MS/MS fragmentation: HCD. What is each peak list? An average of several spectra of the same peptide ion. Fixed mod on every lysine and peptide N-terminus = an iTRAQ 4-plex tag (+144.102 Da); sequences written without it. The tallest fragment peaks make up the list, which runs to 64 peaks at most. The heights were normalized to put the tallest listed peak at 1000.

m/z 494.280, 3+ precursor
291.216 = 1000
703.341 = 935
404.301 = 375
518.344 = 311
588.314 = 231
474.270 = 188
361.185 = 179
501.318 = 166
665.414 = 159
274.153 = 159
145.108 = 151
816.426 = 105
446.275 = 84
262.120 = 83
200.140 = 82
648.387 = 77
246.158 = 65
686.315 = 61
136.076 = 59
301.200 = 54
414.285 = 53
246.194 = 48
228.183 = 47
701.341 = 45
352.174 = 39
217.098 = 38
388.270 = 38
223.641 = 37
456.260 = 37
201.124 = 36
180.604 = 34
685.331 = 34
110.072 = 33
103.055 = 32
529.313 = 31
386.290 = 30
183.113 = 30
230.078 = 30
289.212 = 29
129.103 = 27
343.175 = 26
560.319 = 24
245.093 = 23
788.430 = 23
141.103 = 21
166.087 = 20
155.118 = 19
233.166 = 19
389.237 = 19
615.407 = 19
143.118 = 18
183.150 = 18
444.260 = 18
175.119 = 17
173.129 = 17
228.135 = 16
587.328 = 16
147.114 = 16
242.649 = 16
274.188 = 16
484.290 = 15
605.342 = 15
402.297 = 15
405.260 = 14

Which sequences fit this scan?
ESLNDLFNIK
Chance of being right: 0.99

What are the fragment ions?
intact tag (145.108), int(SL-CO) (173.129), int(SL-H2O) (183.113), int(LN-CO) (200.140), int(SL) (201.124), int(LN) (228.135), int(ND) (230.078), a1 (246.158), int(FN) (262.120), b1 (274.153), y1-NH3 (274.188), y1 (291.216), b2-H2O (343.175), b2 (361.185), y2-H2O (386.290), y2 (404.301), a3 (446.275), b3-H2O (456.260), b3 (474.270), y3-NH3 (501.318), y3 (518.344), a4 (560.319), b4 (588.314), y4-NH3 (648.387), y4 (665.414), b5-H2O (685.331), b5-NH3 (686.315), b5 (703.341), a6 (788.430), b6 (816.426)

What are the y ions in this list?
y1, y2, y3 and y4.

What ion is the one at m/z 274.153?
You are looking at b1 at m/z 274.153, which corresponds to the first residue (E), charge 1+.

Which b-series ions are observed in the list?
b1, b2, b3, b4, b5 and b6.